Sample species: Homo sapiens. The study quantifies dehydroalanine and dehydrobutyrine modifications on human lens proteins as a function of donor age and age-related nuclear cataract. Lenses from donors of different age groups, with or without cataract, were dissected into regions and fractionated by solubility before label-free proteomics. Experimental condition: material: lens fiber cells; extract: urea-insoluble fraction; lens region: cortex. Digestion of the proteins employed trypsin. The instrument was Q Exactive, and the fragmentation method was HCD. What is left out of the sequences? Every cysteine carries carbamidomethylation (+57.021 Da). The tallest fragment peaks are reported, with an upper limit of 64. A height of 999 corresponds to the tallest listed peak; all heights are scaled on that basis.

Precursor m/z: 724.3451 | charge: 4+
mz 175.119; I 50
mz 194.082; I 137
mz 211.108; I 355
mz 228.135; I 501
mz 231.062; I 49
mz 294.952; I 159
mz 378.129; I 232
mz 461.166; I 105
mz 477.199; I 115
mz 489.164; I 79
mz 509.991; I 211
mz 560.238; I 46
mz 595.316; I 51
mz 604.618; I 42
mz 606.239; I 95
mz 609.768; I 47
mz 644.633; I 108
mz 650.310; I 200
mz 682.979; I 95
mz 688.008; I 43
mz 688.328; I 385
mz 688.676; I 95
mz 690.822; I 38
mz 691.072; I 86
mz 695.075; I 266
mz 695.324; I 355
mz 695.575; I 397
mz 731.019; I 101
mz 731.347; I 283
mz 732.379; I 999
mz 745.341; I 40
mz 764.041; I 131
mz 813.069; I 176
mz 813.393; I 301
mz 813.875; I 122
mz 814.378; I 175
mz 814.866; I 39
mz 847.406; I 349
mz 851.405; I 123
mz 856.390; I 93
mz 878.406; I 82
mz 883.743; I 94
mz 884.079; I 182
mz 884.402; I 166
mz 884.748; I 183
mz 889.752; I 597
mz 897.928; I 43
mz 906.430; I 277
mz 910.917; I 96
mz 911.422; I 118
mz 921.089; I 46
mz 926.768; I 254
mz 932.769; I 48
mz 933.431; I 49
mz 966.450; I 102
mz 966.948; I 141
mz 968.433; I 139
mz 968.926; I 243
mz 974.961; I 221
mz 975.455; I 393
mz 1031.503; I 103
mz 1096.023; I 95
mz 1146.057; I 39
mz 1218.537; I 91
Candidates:
- VQDDFVEIHGKHNERQDDHGYISR - 99%
Modifications: none
Formula: C123H184N40O42
Error: +0.7 ppm
Matched intensity: 56%
Protein match: Alpha-crystallin A chain (CRYAA, P02489)
Residues: 89-112
Protein's organism: Homo sapiens
Precursor neutral mass: 2893.351 Da
Ion assignments:
mz 175.119; I 50; assignment y1
mz 194.082; I 137; assignment ?
mz 211.108; I 355; assignment b2-NH3
mz 228.135; I 501; assignment b2
mz 231.062; I 49; assignment DD internal
mz 294.952; I 159; assignment ?
mz 378.129; I 232; assignment DDF internal
mz 461.166; I 105; assignment ?
mz 477.199; I 115; assignment DDFV internal
mz 489.164; I 79; assignment ?
mz 509.991; I 211; assignment ?
mz 560.238; I 46; assignment ?
mz 595.316; I 51; assignment y5
mz 604.618; I 42; assignment y15+++
mz 606.239; I 95; assignment ?
mz 609.768; I 47; assignment ?
mz 644.633; I 108; assignment ?
mz 650.310; I 200; assignment y16+++
mz 682.979; I 95; assignment ?
mz 688.008; I 43; assignment y17+++
mz 688.328; I 385; assignment y11++
mz 688.676; I 95; assignment ?
mz 690.822; I 38; assignment ?
mz 691.072; I 86; assignment ?
mz 695.075; I 266; assignment ?
mz 695.324; I 355; assignment ?
mz 695.575; I 397; assignment ?
mz 731.019; I 101; assignment y18+++
mz 731.347; I 283; assignment ?
mz 732.379; I 999; assignment y6
mz 745.341; I 40; assignment y12++
mz 764.041; I 131; assignment y19+++
mz 813.069; I 176; assignment y20+++
mz 813.393; I 301; assignment ?
mz 813.875; I 122; assignment y13++
mz 814.378; I 175; assignment y13++ isotope
mz 814.866; I 39; assignment ?
mz 847.406; I 349; assignment y7
mz 851.405; I 123; assignment y21+++
mz 856.390; I 93; assignment ?
mz 878.406; I 82; assignment b22+++
mz 883.743; I 94; assignment ?
mz 884.079; I 182; assignment ?
mz 884.402; I 166; assignment ?
mz 884.748; I 183; assignment ?
mz 889.752; I 597; assignment y22+++
mz 897.928; I 43; assignment ?
mz 906.430; I 277; assignment y15++
mz 910.917; I 96; assignment ?
mz 911.422; I 118; assignment ?
mz 921.089; I 46; assignment ?
mz 926.768; I 254; assignment ?
mz 932.769; I 48; assignment ?
mz 933.431; I 49; assignment ?
mz 966.450; I 102; assignment y16-NH3++
mz 966.948; I 141; assignment y16-NH3++ isotope
mz 968.433; I 139; assignment ?
mz 968.926; I 243; assignment ?
mz 974.961; I 221; assignment y16++
mz 975.455; I 393; assignment y16++ isotope
mz 1031.503; I 103; assignment y17++
mz 1096.023; I 95; assignment y18++
mz 1146.057; I 39; assignment ?
mz 1218.537; I 91; assignment ?